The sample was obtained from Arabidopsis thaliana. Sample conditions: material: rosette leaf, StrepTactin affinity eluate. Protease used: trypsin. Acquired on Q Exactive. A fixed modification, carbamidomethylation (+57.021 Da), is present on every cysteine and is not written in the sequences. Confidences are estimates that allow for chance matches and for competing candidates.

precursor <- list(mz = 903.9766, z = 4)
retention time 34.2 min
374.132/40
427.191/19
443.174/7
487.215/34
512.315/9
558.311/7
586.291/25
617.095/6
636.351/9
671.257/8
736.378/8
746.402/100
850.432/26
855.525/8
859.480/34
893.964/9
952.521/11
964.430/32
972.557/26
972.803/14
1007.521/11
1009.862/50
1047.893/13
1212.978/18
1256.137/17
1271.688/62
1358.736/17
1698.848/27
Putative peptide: (ac)-MEALVVDAGSKFLKAGAAIPDQSPAMIIPSQMKR
Match confidence: fairly confident
Lower-ranked matches: none close
Modified residues: acetylation on the N-terminus | Chemical formula: C159H266N42O47S3 | Mass error: -2.9 ppm | Bonds covered: 9 of 33 | Measured neutral mass: 3611.877 Da
Matched peaks: 746.402 -> y6, 1271.688 -> y11, 1009.862 -> y29(3+), 374.132 -> b3, 859.480 -> y7, 487.215 -> b4, 1698.848 -> y15, 972.557 -> y8, 586.291 -> b5, 1358.736 -> y12, 636.351 -> y11(2+)